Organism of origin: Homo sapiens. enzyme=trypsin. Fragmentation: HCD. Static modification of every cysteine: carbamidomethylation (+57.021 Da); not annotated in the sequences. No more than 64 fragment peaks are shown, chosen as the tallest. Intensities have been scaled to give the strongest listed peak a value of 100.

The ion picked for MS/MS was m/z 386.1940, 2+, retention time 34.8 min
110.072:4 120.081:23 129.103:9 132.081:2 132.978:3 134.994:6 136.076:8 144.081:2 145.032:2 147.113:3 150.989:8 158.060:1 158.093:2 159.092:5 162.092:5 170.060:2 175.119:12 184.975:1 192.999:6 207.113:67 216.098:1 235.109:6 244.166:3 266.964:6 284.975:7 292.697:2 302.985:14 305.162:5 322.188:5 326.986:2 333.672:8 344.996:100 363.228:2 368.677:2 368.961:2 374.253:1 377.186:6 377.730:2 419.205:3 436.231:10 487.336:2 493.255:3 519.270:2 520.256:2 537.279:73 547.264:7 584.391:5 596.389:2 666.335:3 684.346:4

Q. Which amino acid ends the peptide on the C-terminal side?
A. Residue: arginine (R).

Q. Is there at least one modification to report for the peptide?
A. No, none to report.

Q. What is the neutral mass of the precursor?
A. The value is 770.373 Da, the product of (m/z − 1.00728) and 2.

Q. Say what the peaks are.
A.
y1	175.119
y2	322.188
y3	436.231
y4	537.279
y5	684.346
b2	235.109
y1-NH3	158.093
y2-NH3	305.162
y3-NH3	419.205
y4-H2O	519.270
y4-NH3	520.256
y5-H2O	666.335
y5-H2O(2+)	333.672
a2	207.113
precursor-H2O(2+)	377.186
TN internal	216.098
immonium F	120.081

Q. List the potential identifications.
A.
  SFTNFR [99%]

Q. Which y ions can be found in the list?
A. y1, y2, y3, y4 and y5.

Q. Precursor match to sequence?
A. Calculated m/z: 386.1928; error: +3.0 ppm.